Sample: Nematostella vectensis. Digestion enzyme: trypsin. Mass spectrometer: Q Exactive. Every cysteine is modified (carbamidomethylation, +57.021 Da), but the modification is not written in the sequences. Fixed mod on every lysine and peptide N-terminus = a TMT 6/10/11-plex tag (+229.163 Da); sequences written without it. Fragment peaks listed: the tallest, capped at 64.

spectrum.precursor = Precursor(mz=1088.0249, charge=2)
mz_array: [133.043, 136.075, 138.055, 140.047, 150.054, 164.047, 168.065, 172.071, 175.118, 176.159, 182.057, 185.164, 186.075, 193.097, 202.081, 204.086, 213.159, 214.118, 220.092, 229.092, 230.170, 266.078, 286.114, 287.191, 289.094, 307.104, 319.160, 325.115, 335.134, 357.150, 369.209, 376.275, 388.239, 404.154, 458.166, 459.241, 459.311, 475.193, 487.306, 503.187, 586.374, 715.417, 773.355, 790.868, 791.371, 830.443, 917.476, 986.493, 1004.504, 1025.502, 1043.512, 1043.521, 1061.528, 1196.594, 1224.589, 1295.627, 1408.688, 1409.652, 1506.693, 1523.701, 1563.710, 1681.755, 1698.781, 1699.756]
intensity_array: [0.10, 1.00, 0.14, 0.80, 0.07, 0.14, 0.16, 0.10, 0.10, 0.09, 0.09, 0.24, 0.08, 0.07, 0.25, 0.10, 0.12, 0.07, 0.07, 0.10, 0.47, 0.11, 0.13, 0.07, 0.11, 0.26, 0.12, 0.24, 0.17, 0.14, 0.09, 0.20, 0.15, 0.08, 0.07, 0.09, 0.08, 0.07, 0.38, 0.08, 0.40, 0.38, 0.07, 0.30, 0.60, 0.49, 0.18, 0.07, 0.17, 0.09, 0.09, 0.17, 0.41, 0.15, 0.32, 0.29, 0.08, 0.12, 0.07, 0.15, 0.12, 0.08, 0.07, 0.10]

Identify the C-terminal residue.
Residue: serine (S).

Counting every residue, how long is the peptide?
A total of 20 residues.

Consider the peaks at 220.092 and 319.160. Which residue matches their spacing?
gap=99.068; residue=valine (V); residue mass=99.068

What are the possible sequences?
GTVVEDSSGYANNGYLVGGS (secure, 99%)

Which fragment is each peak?
136.08 = immonium Y | 172.07 = int NG | 185.16 = int LV-CO | 202.08 = y3-H2O | 213.16 = int LV | 214.12 = int VGG | 220.09 = y3 | 229.09 = int NN | 230.17 = whole tag | 286.11 = int NNG | 287.19 = b1 | 319.16 = y4 | 335.13 = int NGY | 357.15 = int ANNG | 388.24 = b2 | 459.31 = a3 | 487.31 = b3 | 586.37 = b4 | 715.42 = b5 | 830.44 = b6 | 917.48 = b7 | 986.49 = b8-H2O | 1004.50 = b8 | 1043.52 = b9-H2O | 1061.53 = b9 | 1196.59 = a10 | 1224.59 = b10 | 1295.63 = b11 | 1506.69 = b13-NH3 | 1523.70 = b13 | 1563.71 = b14-NH3